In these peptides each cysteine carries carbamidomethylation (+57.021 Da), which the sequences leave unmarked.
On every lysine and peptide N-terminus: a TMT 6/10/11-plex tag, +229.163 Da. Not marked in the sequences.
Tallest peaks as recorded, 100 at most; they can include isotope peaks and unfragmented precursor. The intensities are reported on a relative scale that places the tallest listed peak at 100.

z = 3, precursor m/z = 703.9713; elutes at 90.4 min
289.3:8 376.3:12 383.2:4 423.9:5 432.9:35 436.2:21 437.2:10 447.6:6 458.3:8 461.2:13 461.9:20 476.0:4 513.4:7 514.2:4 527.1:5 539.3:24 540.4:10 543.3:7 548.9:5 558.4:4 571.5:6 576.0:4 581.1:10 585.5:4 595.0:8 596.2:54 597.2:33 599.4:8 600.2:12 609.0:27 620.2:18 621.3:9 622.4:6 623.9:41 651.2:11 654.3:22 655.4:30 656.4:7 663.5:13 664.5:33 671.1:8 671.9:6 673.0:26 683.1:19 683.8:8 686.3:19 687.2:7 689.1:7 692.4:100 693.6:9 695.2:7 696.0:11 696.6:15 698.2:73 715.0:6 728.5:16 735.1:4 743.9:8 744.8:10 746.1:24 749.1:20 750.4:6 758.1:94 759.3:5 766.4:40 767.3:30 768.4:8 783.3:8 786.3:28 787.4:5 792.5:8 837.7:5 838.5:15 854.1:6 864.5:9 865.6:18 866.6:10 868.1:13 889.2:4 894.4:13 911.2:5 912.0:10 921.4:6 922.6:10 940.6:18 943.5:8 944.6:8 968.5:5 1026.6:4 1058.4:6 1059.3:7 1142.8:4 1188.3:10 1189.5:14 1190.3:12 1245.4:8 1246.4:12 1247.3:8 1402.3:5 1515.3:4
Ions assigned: 289.3: y3 +GGR, 436.2: y4 +F, 596.2: y5 +C, 766.4: y7 +GI, 894.4: y8 +Q, 447.6: y8²⁺, 664.5: y12²⁺, 783.3: b5, 943.5: b6 +C, 1058.4: b7 +D, 558.4: b8²⁺ +G, 609.0: b9²⁺ +T, 673.0: b10²⁺ +Q, 758.1: b12²⁺ +GI, 911.2: b14²⁺ +CF, 968.5: b16²⁺ +GG, 655.4: y12-H2O²⁺, 692.4: b11-H2O²⁺, 698.2: precursor-H2O³⁺
Candidate peptides:
* MDGYSCDGTQGICFGGR | 99%
Mods: only the fixed ones; Calculated monoisotopic mass: 2108.8917 Da; Error: +0.2 ppm; Matched intensity: 38%; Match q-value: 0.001; Measured neutral mass: 2108.892 Da; Order taken from the database: M1-S5, G11-I12

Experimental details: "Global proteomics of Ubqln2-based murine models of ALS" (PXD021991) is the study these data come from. Species listed for the study: Homo sapiens and Mus musculus. Conditions of this sample: material: hippocampus; tmt channels: Ubqln2 knockout and wild type littermates mixed; method: TMT10-plex SPS-MS3, Orbitrap Fusion; fraction: 3. Peptides were produced with trypsin as the protease. Fragmentation was done with CID. Low-resolution MS/MS; allow 0.5 m/z on fragment masses.